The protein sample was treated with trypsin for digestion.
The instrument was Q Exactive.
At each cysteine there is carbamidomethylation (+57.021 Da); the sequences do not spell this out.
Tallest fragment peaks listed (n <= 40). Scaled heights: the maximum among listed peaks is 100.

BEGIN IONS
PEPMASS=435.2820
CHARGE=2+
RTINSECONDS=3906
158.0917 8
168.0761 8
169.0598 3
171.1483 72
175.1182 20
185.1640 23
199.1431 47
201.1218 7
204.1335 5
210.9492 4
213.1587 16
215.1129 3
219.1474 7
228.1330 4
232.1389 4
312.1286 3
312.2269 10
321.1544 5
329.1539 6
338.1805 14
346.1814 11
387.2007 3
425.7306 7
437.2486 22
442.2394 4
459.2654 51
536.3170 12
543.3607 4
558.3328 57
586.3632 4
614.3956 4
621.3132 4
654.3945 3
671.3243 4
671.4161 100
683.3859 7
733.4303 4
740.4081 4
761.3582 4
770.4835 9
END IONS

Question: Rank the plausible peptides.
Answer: {"VVIVLNGR": "high"}

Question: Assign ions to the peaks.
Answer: 158.0917 (y1-NH3), 171.1483 (a2), 175.1182 (y1), 185.1640 (int. VI-CO), 199.1431 (b2), 213.1587 (int. VI), 215.1129 (y2-NH3), 228.1330 (int. LN), 232.1389 (y2), 312.2269 (b3), 329.1539 (y3-NH3), 346.1814 (y3), 442.2394 (y4-NH3), 459.2654 (y4), 558.3328 (y5), 654.3945 (y6-NH3), 671.4161 (y6), 770.4835 (y7)